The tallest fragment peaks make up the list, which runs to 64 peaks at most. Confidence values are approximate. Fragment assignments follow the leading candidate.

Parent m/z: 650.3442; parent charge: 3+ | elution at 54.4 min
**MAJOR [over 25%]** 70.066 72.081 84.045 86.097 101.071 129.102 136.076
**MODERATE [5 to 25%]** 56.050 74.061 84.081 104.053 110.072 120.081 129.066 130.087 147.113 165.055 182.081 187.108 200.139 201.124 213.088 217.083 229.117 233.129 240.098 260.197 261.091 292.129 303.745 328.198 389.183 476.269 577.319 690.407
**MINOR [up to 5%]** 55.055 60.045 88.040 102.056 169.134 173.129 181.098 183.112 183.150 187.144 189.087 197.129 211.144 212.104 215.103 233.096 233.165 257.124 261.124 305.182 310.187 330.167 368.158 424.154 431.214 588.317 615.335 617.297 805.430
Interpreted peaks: {"y1": 147.113, "y1++": 74.061, "y2": 260.197, "y4": 476.269, "y5": 577.319, "y6": 690.407, "y7": 805.430, "b2": 200.139, "b3": 328.198, "b5": 588.317, "y1-H2O": 129.102, "y1-NH3": 130.087, "b2-NH3": 183.112, "b3-H2O": 310.187, "internal VT-CO": 173.129, "internal DV-CO": 187.108, "internal TS": 189.087, "internal VT": 201.124, "internal DV": 215.103, "internal TD": 217.083, "internal ID": 229.117, "internal PY-CO": 233.129, "internal PY": 261.124, "internal YQ": 292.129, "internal TDL": 330.167, "internal QPY": 389.183, "internal TDLT": 431.214, "internal PYQID": 617.297, "imm S": 60.045, "imm P": 70.066, "imm V": 72.081, "imm E-H2O": 84.045, "imm K-NH3": 84.081, "imm L/I": 86.097, "imm D": 88.040, "imm Q": 101.071, "imm E": 102.056, "imm Y": 136.076}
Suggested sequence: AKQPYQIDVTDLTSELK
Certainty: secure, 99%
Cleavages seen: 9 of 16 | Protein match: P-type Ca(2+) transporter (pacL, A0A3F3H4F5) | Protein positions: 2-18 | Residues the ladder does not order: A1-K2, P4-Y5, Q6-T10, S14-E15

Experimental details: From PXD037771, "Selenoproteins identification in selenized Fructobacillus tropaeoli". Taxonomy: Fructobacillus tropaeoli. Recorded for this sample: strain: CRL 2034; material: cell-free extract; medium: MRSf; time: 24 h growth; extract: size-exclusion chromatography selenium peak fraction, trypsin digest. Enzyme used for proteolysis: trypsin. Which instrument and fragmentation? Q Exactive HF and HCD.